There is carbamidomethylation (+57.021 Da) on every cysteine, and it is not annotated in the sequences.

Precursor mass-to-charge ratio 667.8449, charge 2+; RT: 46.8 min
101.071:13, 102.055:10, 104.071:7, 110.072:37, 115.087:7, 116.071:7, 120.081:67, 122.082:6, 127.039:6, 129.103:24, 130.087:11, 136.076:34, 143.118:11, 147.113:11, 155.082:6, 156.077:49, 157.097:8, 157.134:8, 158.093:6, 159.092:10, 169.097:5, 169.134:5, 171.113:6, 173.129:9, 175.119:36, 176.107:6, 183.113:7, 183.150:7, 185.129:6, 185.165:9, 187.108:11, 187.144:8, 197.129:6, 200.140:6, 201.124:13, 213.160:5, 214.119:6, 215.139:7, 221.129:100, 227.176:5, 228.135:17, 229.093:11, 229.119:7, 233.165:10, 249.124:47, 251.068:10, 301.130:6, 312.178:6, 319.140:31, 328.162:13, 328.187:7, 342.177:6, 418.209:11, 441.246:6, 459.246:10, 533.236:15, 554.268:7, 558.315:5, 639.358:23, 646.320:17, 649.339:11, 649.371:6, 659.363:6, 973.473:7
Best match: TFINNVIN[+0.9840]VYH (secure)
Modifications: deamidation on N8
Chemical formula: C62H91N15O18
Theoretical neutral mass: 1333.6667 Da
Backbone bonds with an ion: 7 of 10
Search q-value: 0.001
Matched peaks: 110.072 imm H, 120.081 imm F, 136.076 imm Y, 156.077 y1, 185.165 VI-CO internal, 200.140 IN-CO internal, 201.124 IN[+0.9840]-CO internal, 213.160 VI internal, 214.119 NV internal, 221.129 a2, 228.135 IN internal, 229.093 NN internal, 229.119 IN[+0.9840] internal, 249.124 b2, 301.130 y2-H2O, 319.140 y2, 328.162 NNV internal, 328.187 VIN[+0.9840] internal, 342.177 INN internal, 418.209 y3, 441.246 INNV internal, 533.236 y4, 646.320 y5, 973.473 y8

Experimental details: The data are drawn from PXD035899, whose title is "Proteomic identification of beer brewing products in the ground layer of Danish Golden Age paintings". Enzyme: trypsin. Data were collected with HCD fragmentation on Q Exactive HF.